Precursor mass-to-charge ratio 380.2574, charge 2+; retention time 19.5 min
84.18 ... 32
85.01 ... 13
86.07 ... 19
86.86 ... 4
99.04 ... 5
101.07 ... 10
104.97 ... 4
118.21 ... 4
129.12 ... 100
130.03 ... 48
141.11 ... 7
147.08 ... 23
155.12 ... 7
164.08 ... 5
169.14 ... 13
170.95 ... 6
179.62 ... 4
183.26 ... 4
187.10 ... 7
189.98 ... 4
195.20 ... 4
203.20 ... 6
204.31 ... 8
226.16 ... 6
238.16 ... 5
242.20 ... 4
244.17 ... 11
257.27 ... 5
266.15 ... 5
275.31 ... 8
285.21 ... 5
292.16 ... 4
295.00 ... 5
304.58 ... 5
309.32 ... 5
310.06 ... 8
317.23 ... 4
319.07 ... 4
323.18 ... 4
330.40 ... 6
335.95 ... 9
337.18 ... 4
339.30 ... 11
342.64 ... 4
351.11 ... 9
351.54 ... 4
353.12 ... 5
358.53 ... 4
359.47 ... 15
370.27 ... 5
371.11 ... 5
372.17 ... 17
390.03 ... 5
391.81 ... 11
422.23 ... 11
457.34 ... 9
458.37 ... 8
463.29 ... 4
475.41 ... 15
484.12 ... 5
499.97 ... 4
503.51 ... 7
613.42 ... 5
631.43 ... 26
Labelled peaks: 147.08 (y1 +K); 275.31 (y2 +K); 475.41 (y4 +SL); 631.43 (y6 +GV); 285.21 (b3 +KGV); 372.17 (b4 +S); 129.12 (y1-18); 370.27 (y3-18); 169.14 (b2-17); 101.07 (a1); 457.34 (y4-18 or a5); 86.07 (immonium L/I)
ID: KGVSLKK
Posterior probability: 95%
Mods: none
Calculated monoisotopic mass: 758.5014 Da
Error: -1.5 ppm
Explained intensity: 39%
Bond coverage: 5 of 6
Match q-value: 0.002
Taxon: Chlamydomonas reinhardtii
Residues whose order the peaks leave open: G2-V3

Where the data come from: Material from Chlamydomonas reinhardtii was analysed. Experimental condition: material: cells; genotype: expressing Venus-3xFLAG-tagged chloroplast protein; treatment: anti-FLAG affinity purification; medium: TP medium, air bubbling, 150 umol photons m-2 s-1 light; extract: FLAG pull-down eluate, in-gel tryptic digest. Enzyme: trypsin. Instrument = Orbitrap Fusion Lumos. MS2 resolution: low (0.5 m/z tolerance).